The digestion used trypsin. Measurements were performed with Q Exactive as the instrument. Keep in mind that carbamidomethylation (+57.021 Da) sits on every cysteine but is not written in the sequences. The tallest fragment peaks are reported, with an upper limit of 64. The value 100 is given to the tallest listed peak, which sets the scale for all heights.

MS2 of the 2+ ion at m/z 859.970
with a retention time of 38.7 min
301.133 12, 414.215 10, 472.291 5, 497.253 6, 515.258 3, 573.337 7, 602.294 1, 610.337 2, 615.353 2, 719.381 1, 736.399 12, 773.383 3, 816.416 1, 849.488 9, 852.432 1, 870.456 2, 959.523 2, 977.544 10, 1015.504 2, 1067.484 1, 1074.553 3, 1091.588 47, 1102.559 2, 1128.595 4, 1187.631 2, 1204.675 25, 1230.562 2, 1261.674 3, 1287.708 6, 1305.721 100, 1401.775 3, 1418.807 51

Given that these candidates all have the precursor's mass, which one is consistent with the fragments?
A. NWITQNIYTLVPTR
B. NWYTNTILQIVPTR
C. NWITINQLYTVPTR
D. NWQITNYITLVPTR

NWITINQLYTVPTR, option C. The b and y ions that match come to 9 for A, 3 for B, 13 for C and 3 for D.

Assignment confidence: very strong
Peak assignments: 472.29 is y4 | 573.34 is y5 +T | 736.40 is y6 +Y | 849.49 is y7 +L | 977.54 is y8 +Q | 1091.59 is y9 +N | 1204.68 is y10 +I | 1305.72 is y11 +T | 1418.81 is y12 +I | 301.13 is b2 +NW | 414.22 is b3 +I | 515.26 is b4 +T | 870.46 is b7 +INQ | 719.38 is y6-NH3 | 1074.55 is y9-NH3 | 1287.71 is y11-H2O | 1401.78 is y12-NH3 | 497.25 is b4-H2O | 610.34 is b5-H2O | 852.43 is b7-H2O | 1128.60 is b9-H2O